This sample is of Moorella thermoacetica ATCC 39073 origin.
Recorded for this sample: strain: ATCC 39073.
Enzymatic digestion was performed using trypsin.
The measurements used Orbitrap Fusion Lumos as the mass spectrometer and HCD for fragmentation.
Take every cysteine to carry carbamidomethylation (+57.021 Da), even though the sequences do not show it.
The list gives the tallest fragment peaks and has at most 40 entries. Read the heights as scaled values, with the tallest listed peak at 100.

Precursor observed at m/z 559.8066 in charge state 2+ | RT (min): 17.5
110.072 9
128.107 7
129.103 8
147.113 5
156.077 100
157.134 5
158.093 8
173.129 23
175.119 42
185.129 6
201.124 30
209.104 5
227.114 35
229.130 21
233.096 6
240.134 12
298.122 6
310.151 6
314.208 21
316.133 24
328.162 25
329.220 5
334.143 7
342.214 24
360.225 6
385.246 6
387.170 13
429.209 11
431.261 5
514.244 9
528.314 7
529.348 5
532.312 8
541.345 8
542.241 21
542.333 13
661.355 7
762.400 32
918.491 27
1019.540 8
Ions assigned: {"129.103": "y1-H2O", "147.113": "y1", "173.129": "a2", "201.124": "b2", "240.134": "b3-H2O", "342.214": "y4-H2O", "360.225": "y4", "431.261": "y5", "532.312": "y6", "661.355": "y7", "762.400": "y8", "918.491": "y10", "1019.540": "y11"}
Assignment: VTGVTETAGGVK, probability 0.99
Calculated monoisotopic mass: 1117.5979 Da
Matched intensity: 31%
Bond coverage: 8 of 11